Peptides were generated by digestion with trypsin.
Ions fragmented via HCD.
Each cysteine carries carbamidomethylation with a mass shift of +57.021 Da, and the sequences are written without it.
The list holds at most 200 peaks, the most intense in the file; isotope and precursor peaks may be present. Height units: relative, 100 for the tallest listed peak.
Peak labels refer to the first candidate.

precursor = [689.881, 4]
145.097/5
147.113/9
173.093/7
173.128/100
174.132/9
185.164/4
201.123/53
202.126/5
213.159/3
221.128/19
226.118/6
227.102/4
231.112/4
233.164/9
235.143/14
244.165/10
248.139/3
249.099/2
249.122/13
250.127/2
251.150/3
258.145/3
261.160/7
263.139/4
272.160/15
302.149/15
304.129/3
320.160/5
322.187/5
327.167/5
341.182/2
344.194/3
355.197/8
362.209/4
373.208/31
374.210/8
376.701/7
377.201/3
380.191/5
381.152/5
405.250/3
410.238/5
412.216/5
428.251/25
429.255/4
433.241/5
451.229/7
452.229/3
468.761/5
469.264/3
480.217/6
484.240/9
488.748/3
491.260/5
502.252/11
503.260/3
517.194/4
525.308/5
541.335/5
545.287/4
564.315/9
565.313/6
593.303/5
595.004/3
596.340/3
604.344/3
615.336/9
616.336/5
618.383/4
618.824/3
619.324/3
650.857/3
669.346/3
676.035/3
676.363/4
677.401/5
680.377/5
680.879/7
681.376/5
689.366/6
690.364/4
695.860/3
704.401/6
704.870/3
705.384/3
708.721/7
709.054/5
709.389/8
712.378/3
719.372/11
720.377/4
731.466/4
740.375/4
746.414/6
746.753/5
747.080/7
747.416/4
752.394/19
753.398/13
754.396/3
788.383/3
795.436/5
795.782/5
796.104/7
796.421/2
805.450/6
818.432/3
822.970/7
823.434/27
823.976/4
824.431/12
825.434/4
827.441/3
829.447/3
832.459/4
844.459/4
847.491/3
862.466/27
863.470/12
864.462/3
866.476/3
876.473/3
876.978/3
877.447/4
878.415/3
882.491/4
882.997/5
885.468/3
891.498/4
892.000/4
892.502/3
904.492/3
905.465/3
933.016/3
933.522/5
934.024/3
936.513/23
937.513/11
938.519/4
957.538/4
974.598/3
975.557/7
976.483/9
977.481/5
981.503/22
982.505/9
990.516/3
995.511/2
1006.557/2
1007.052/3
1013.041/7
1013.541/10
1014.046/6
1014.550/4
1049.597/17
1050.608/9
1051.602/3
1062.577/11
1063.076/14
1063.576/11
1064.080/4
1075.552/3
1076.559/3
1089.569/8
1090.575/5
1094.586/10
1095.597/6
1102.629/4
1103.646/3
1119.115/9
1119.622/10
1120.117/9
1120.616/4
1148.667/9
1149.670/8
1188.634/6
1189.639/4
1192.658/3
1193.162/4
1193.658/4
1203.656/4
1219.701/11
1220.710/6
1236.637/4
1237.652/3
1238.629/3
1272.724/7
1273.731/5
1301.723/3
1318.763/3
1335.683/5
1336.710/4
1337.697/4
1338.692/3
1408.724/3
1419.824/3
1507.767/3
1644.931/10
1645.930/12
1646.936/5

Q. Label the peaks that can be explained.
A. 147.113 y1 +K; 502.252 y4 +EPE; 615.336 y5 +L; 752.394 y6 +H; 376.701 y6++; 823.434 y7 +A; 412.216 y7++; 936.513 y8 +L; 468.761 y8++; 1049.597 y9 +I; 525.308 y9++; 1148.667 y10 +V; 1219.701 y11 +A; 1318.763 y12 +V; 1419.824 y13 +T; 1644.931 y15 +PQ; 822.970 y15++; 891.498 y16++ +H; 1013.041 y18++ +NE; 1062.577 y19++ +V; 708.721 y19+++; 1119.115 y20++ +L; 746.414 y20+++; 201.123 b2 +SL; 272.160 b3 +A; 373.208 b4 +T; 669.346 b12++; 1192.658 b22++; 795.436 b22+++; 258.145 y2-H2O; 484.240 y4-H2O; 882.491 y16-H2O++; 355.197 b4-H2O; 829.447 b8-NH3; 173.128 a2; 244.165 a3; 145.097 AT-CO internal; 173.093 AT internal; 185.164 LV-CO internal; 213.159 LV internal; 221.128 TF-CO internal; 226.118 PQ internal; 227.102 EP internal; 231.112 TF-H2O internal; 233.164 FL-CO internal; 249.122 TF internal; 251.150 HL internal; 261.160 FL internal; 302.149 ATF-H2O internal; 320.160 ATF internal; 322.187 LAH internal; 327.167 PQT internal; 344.194 TFL-H2O internal; 362.209 TFL internal; 380.191 HLE internal; 381.152 NEH internal; 433.241 LATF internal; 451.229 AHLE internal; 480.217 VNEH internal; 596.340 PQTVAV internal; 174.132 a2 M+1; 202.126 b2 M+1; 250.127 TF internal M+1; 374.210 b4 M+1; 377.201 y6++ M+1; 452.229 AHLE internal M+1; 469.264 y8++ M+1; 503.260 y4 M+1; 616.336 y5 M+1; 709.054 y19+++ M+1; 709.389 y19+++ M+2; 746.753 y20+++ M+1; 753.398 y6 M+1; 754.396 y6 M+2; 824.431 y7 M+1; 825.434 y7 M+2; 882.997 y16-H2O++ M+1; 892.000 y16++ M+1; 892.502 y16++ M+2; 937.513 y8 M+1; 938.519 y8 M+2; 1013.541 y18++ M+1; 1014.046 y18++ M+2; 1014.550 y18++ M+3; 1050.608 y9 M+1; 1051.602 y9 M+2; 1063.076 y19++ M+1; 1063.576 y19++ M+2; 1064.080 y19++ M+3; 1119.622 y20++ M+1; 1120.117 y20++ M+2; 1120.616 y20++ M+3; 1149.670 y10 M+1; 1193.162 b22++ M+1; 1193.658 b22++ M+2; 1220.710 y11 M+1; 1645.930 y15 M+1; 1646.936 y15 M+2

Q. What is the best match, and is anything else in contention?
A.
1. SLATFLVNEHPQTVAVILAHLEPEK [very strong, 99%]

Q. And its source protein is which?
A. Flagellar motor switch protein FliG (B9G79_02455, A0A1Z3N547, Bdellovibrio bacteriovorus), residues 127 to 151; number of other genes with the same peptide: 2.

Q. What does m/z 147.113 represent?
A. m/z 147.113: y1, the last residue (K), charge 1+.